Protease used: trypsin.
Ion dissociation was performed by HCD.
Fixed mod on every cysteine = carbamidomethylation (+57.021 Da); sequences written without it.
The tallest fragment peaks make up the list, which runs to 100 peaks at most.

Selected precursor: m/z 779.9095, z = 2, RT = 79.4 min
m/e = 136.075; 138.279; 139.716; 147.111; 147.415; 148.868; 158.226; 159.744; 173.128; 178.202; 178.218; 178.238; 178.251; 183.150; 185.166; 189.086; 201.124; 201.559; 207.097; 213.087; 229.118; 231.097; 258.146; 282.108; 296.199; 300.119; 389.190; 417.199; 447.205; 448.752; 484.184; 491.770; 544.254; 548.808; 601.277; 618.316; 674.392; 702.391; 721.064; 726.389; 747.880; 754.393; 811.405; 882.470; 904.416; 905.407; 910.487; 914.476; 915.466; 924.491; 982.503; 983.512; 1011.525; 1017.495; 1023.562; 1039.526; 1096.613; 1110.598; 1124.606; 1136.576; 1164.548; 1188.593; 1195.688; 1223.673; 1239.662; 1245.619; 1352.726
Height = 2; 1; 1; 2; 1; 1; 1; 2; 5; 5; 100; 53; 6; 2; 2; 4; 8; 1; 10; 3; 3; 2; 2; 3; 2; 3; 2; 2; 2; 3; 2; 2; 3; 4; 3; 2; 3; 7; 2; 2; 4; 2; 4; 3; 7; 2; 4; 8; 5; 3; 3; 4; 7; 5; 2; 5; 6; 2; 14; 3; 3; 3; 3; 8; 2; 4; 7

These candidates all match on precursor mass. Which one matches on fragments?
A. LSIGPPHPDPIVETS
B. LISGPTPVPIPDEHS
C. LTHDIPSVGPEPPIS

It's A: LSIGPPHPDPIVETS.

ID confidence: very strong, 99%
Explained peaks:
173.13	a2
189.09	y2-18
201.12	b2
207.10	y2
258.15	internal SIG
296.20	b3-18
389.19	internal GPPH
417.20	y4-18
544.25	internal PPHPD
702.39	b7
914.48	b9
1011.53	b10
1096.61	a11
1124.61	b11
1188.59	y11
1195.69	a12
1223.67	b12
1245.62	y12
1352.73	b13